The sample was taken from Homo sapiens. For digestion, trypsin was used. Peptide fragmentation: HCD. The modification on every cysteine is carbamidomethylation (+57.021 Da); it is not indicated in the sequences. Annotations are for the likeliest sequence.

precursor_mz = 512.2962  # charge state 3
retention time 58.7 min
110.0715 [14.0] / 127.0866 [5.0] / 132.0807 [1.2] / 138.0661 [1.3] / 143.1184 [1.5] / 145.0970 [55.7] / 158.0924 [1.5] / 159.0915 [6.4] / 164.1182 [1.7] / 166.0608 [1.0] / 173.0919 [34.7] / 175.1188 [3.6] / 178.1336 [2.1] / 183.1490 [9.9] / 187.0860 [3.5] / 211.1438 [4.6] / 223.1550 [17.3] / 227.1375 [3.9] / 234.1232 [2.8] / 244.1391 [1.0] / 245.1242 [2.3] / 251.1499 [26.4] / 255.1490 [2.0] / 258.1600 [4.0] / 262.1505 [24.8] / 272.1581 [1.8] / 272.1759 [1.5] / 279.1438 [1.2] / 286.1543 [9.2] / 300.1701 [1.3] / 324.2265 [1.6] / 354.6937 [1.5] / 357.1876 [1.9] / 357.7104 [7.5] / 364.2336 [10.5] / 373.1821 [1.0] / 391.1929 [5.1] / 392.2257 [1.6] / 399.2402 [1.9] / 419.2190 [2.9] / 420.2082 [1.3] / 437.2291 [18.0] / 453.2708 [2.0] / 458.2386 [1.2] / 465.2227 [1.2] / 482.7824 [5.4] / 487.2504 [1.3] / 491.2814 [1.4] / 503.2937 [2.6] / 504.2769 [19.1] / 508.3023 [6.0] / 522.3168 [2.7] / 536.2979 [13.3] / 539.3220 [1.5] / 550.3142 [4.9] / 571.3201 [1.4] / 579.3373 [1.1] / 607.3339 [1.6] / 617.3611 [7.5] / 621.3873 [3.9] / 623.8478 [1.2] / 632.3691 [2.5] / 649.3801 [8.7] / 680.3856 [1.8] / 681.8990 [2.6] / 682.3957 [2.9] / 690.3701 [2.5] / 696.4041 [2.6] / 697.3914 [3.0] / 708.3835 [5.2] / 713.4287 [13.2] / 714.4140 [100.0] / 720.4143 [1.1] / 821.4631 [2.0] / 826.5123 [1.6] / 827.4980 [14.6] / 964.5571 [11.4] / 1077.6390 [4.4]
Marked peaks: 175.1188: y1, 262.1505: y2, 391.1929: y3, 504.2769: y4, 617.3611: y5, 714.4140: y6, 357.7104: y6++, 827.4980: y7, 964.5571: y8, 482.7824: y8++, 1077.6390: y9, 539.3220: y9++, 632.3691: y10++, 681.8990: y11++, 173.0919: b2, 272.1581: b3, 458.2386: b4, 571.3201: b5, 708.3835: b6, 354.6937: b6++, 821.4631: b7, 158.0924: y1-NH3, 244.1391: y2-H2O, 245.1242: y2-NH3, 373.1821: y3-H2O, 487.2504: y4-NH3, 696.4041: y6-H2O, 697.3914: y6-NH3, 623.8478: y10-NH3++, 690.3701: b6-H2O, 145.0970: a2, 680.3856: a6, 183.1490: IP-CO internal, 211.1438: IP internal, 223.1550: LH-CO internal, 251.1499: LH internal, 258.1600: VW-CO internal, 272.1759: WL-CO internal, 286.1543: VW internal, 300.1701: WL internal, 324.2265: IPI internal, 364.2336: LHI internal, 399.2402: VWL internal, 437.2291: WLH internal, 453.2708: PILQ(+0.98) internal, 536.2979: VWLH internal, 550.3142: WLHI internal, 110.0715: imm. H, 159.0915: imm. W, 682.3957: y11++ iso1
Proposed peptide: TAVWLHIPILQ(+0.98)SR
Posterior probability: 0.99
Runners-up: none found
Modified residues: deamidation on Q11
Calculated mass: 1533.8667 Da